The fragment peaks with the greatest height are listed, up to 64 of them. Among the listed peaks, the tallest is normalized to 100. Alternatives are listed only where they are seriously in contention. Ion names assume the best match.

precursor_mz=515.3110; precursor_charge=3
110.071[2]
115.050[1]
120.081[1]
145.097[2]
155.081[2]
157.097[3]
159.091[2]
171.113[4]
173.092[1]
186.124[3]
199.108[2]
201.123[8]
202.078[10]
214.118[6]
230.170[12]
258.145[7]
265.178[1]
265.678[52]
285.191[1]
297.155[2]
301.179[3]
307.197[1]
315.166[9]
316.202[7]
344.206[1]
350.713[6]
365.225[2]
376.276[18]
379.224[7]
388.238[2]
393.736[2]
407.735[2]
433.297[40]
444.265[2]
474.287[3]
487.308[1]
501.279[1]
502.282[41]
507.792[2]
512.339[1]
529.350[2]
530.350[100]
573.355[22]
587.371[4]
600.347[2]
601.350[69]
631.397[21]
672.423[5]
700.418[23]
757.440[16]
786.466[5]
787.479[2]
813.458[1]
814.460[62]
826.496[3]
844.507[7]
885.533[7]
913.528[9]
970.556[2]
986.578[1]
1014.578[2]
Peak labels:
  376.276 y1
  433.297 y2
  530.350 y3
  265.678 y3^2
  631.397 y4
  316.202 y4^2
  787.479 y6
  844.507 y7
  388.238 b2
  502.282 b3
  601.350 b4
  700.418 b5
  757.440 b6
  814.460 b7
  913.528 b8
  1014.578 b9
  512.339 y3-18
  307.197 y4-18^2
  826.496 y7-18
  474.287 a3
  573.355 a4
  672.423 a5
  786.466 a7
  885.533 a8
  986.578 a9
  115.050 int GG
  155.081 int PG
  157.097 int VG
  171.113 int TP-28
  186.124 int NV-28
  199.108 int TP
  201.123 int VT
  214.118 int NV
  258.145 int GVT
  297.155 int TNV-18
  315.166 int TNV
  230.170 tag ion
Putative peptide: [+229.1629]-GTNVVGGVTPGK[+229.1629] 99%
PTMs: a TMT 6/10/11-plex tag on the N-terminus and a TMT 6/10/11-plex tag on K12 | Formula: C62[13C]8H120N16[15N]2O20 | Monoisotopic mass: 1542.9135 Da | Mass error: -1.5 ppm | Explained intensity: 90% | Cleavages seen: 10 of 11 | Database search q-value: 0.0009

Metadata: The sample material stems from Chryseobacterium sp. P567. Cells lysed in 8 M urea/1% SDS with sonication, BCA quantified, reduced, alkylated, digested; peptides TMT-labelled, pooled, fractionated by high-pH C18 UPLC; fractions analysed on Orbitrap Exploris 480. Protease: trypsin. Acquisition details: instrument Orbitrap Exploris 480, fragmentation HCD.